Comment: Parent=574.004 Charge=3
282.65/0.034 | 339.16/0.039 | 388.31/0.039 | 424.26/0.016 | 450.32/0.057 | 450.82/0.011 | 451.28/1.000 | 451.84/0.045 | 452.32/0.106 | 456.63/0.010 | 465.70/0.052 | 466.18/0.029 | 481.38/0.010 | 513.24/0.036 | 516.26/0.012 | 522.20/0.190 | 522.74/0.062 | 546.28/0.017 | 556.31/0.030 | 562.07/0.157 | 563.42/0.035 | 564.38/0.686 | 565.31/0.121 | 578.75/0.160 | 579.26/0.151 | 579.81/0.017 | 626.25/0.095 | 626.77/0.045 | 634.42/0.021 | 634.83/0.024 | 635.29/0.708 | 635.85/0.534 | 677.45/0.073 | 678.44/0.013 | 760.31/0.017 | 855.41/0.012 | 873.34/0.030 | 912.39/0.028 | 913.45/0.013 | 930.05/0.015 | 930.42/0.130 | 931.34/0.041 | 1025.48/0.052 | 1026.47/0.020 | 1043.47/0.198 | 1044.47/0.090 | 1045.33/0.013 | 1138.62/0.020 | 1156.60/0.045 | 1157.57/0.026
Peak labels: 451.28 -> y1 +K[+304.2071], 564.38 -> y2 +L, 282.65 -> y2 2+, 677.45 -> y3 +I, 339.16 -> y3 2+, 760.31 -> b7, 873.34 -> b8 +L, 930.42 -> b9 +G, 465.70 -> b9 2+, 1043.47 -> b10 +L, 522.20 -> b10 2+, 1156.60 -> b11 +I, 578.75 -> b11 2+, 635.29 -> b12 2+ +L, 912.39 -> b9-H2O, 1025.48 -> b10-H2O, 513.24 -> b10-H2O 2+, 626.25 -> b12-H2O 2+, 565.31 -> y2 M+1, 678.44 -> y3 M+1, 913.45 -> b9-H2O M+1, 931.34 -> b9 M+1, 1044.47 -> b10 M+1, 1157.57 -> b11 M+1
Top hit: ESLC[+57.0215]QAALGLILK[+304.2071] (prob. 0.99)
Mods: carbamidomethylation on C4 and a TMTpro tag on K13 | Cleavages seen: 6 of 12 | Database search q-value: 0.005 | Species: Homo sapiens | Stretches of unproven order: E1-A7

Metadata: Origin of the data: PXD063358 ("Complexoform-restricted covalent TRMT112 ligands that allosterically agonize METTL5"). Sample: Homo sapiens. Chemical proteomic (activity-based protein profiling) study of bicyclopyrrolidine acrylamide stereoprobes to find proteins they engage stereoselectively in human cancer cells, leading to a TRMT112 ligand that acts only in the METTL5 complex. These runs are fractions of one TMT multiplex from protein-directed ABPP in Ramos cells pretreated with non-alkyne competitors or DMSO and then with stereomatched alkyne probes. Enzymatic digestion was performed using trypsin. The technique used to fragment the peptides was CID. Fragment tolerance: 0.5 m/z.